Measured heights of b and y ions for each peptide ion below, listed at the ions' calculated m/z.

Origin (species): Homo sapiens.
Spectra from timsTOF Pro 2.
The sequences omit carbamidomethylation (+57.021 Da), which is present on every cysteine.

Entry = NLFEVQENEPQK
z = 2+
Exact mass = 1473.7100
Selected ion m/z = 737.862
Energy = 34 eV
mz  Intensity  Annotation
228.134  96  b2
275.171  60  y2
372.224  55  y3
375.203  100  b3
501.267  42  y4
504.245  68  b4
603.314  58  b5
615.310  61  y5
731.372  72  b6
744.352  43  y6
860.415  29  b7
872.411  70  y7
971.479  42  y8
974.458  75  b8
1100.522  35  y9
1103.500  43  b9
1247.590  74  y10
1328.612  47  b11

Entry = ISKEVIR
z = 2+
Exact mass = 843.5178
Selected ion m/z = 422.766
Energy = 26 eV
mz  Intensity  Annotation
201.123  5  b2
387.271  34  y3
458.261  15  b4
516.314  79  y4
557.329  19  b5
644.409  66  y5
731.441  100  y6

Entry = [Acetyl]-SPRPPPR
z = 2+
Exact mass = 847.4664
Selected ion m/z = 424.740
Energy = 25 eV
mz  Intensity  Annotation
272.172  100  y2
369.224  81  y3
383.204  40  b3
466.277  65  y4
480.257  62  b4
577.309  58  b5
674.362  49  b6

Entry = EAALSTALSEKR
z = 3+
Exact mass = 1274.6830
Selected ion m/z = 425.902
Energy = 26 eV
mz  Intensity  Annotation
260.148  13  y4²⁺
272.124  15  b3
303.214  18  y2
316.690  11  y5²⁺
352.208  15  y6²⁺
385.208  15  b4
402.732  11  y7²⁺
432.257  7  y3
446.248  70  y8²⁺
502.790  27  y9²⁺
519.289  67  y4
538.309  22  y10²⁺
551.293  14  b11²⁺
573.288  15  b6
573.828  25  y11²⁺
632.373  46  y5
703.410  100  y6
804.457  30  y7
891.489  36  y8
1004.573  6  y9

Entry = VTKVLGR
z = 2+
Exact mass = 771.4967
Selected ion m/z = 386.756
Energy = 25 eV
mz  Intensity  Annotation
329.218  11  b3
345.224  42  y3
428.287  26  b4
444.293  100  y4
572.388  43  y5
673.436  23  y6

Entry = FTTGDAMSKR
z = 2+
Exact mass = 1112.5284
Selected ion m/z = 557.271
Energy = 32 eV
mz  Intensity  Annotation
249.123  6  b2
303.214  3  y2
350.171  3  b3
390.246  15  y3
407.193  3  b4
521.286  12  y4
522.219  2  b5
592.324  35  y5
593.257  2  b6
707.350  23  y6
724.297  2  b7
764.372  60  y7
811.329  1  b8
865.420  100  y8
939.424  2  b9
966.467  12  y9

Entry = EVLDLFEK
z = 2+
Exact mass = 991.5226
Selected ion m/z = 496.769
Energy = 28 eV
mz  Intensity  Annotation
276.155  55  y2
342.202  75  b3
423.224  38  y3
536.308  53  y4
570.313  47  b5
651.335  59  y5
764.419  100  y6
863.487  50  y7

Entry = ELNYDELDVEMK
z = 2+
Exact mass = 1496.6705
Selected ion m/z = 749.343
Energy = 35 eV
mz  Intensity  Annotation
278.153  71  y2
357.177  58  b3
407.196  40  y3
506.264  37  y4
520.240  38  b4
621.291  96  y5
635.267  34  b5
734.375  64  y6
764.310  36  b6
863.418  72  y7
877.394  28  b7
978.445  100  y8
1091.489  47  b9
1141.508  57  y9
1255.551  9  y10
1351.572  18  b11

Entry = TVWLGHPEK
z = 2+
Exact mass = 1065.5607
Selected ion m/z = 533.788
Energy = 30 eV
mz  Intensity  Annotation
373.208  42  y3
387.203  63  b3
510.267  29  y4
567.289  64  y5
680.373  67  y6
791.420  8  b7
866.452  100  y7
965.520  18  y8

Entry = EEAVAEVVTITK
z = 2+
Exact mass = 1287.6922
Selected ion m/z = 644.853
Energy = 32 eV
mz  Intensity  Annotation
259.092  76  b2
330.130  59  b3
361.245  39  y3
429.198  59  b4
462.292  99  y4
500.235  6  b5
561.361  56  y5
629.278  55  b6
660.429  46  y6
728.346  56  b7
789.472  92  y7
827.415  42  b8
860.509  100  y8
959.577  22  y9
1030.614  36  y10
1159.657  31  y11

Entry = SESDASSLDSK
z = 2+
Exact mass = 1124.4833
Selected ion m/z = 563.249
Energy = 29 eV
mz  Intensity  Annotation
217.082  32  b2
234.145  22  y2
304.114  25  b3
349.172  13  y3
419.141  12  b4
462.256  14  y4
549.288  16  y5
636.320  19  y6
707.357  26  y7
822.384  44  y8
909.416  100  y9
1038.459  7  y10